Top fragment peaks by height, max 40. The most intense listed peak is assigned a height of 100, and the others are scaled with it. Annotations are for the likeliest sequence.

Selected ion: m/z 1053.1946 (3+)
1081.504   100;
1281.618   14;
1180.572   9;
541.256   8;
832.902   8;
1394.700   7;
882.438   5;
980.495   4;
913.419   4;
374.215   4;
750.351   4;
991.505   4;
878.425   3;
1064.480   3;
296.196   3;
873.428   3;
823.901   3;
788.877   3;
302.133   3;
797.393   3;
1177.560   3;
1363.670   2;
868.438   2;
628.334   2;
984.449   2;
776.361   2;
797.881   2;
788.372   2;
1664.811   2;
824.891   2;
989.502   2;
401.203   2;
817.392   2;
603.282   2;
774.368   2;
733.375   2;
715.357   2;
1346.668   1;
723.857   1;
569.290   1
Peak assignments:
296.196 b3-NH3
302.133 internal TEA
374.215 y3
401.203 internal VTEA
541.256 y9++
603.282 y5
628.334 b6
715.357 b7
723.857 b14-H2O++
750.351 y6
788.372 b15-H2O++
788.877 b15-NH3++
797.393 b15++
823.901 b16-H2O++
832.902 b16++
873.428 b17-H2O++
878.425 b8
882.438 b17++
913.419 y7
980.495 b19-H2O++
984.449 y8
989.502 b19++
991.505 b9
1064.480 y9-NH3
1081.504 y9
1177.560 b11
1180.572 y10
1281.618 y11
1363.670 b13
1394.700 y12
1664.811 b16
Sequence: LKADAESYLGESVTEAVITVPAYFNDAQR, probability 99%
Modified residues: none
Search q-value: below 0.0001
Protein: Chaperone protein DnaK (dnaK, A0ABV1DDA4)
Precursor neutral mass: 3156.562 Da
Stretches of unproven order: L1-E6, G10-E11, S12-V13, T14-E15, N25-D26, A27-R29

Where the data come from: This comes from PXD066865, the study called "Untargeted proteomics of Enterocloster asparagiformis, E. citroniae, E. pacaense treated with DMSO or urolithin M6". Sample details: material: cell lysate; treatment: vehicle (DMSO); time: 4 h. Enzyme: trypsin. The mass spectrometer was Orbitrap Fusion.